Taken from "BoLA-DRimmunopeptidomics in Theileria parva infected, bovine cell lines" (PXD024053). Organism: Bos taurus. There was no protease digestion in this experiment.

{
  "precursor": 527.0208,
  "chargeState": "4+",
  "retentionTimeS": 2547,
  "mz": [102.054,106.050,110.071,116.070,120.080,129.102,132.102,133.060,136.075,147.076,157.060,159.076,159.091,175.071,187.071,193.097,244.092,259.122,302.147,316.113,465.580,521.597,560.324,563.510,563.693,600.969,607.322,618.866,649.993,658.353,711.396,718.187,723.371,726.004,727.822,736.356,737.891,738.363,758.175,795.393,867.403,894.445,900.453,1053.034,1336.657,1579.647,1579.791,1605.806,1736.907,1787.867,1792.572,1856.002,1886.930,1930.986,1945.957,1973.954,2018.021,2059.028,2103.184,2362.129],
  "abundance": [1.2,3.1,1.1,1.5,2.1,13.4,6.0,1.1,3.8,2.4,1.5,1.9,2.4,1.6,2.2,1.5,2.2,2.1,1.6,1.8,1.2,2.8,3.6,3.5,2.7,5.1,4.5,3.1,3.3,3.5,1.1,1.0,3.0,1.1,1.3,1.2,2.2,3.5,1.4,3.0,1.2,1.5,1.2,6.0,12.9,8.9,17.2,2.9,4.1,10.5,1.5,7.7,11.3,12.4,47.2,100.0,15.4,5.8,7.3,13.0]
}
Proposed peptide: SSGHYVSWVKRKQDEWI
Match confidence: fairly high, 90%
Modifications: none; Precursor mass error: +2.4 ppm; Intensity explained: 56%; Backbone bonds with an ion: 6 of 16; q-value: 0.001; Protein: Ubiquitin carboxyl-terminal hydrolase 14 (USP14, Q0IIF7); Residues: 432-448; Residues the ladder does not order: G3-H4, Y5-V6, S7-E15
Fragment assignments: 102.05 [E immonium], 110.07 [H immonium], 132.10 [y1], 136.08 [Y immonium], 147.08 [a2], 157.06 [b2-H2O], 159.09 [W immonium], 175.07 [b2], 244.09 [int(QD)], 737.89 [y11^2], 894.45 [b15^2], 1053.03 [prec^2], 1736.91 [y13], 1787.87 [b15], 1930.99 [y15], 1945.96 [a16], 1973.95 [b16], 2018.02 [y16]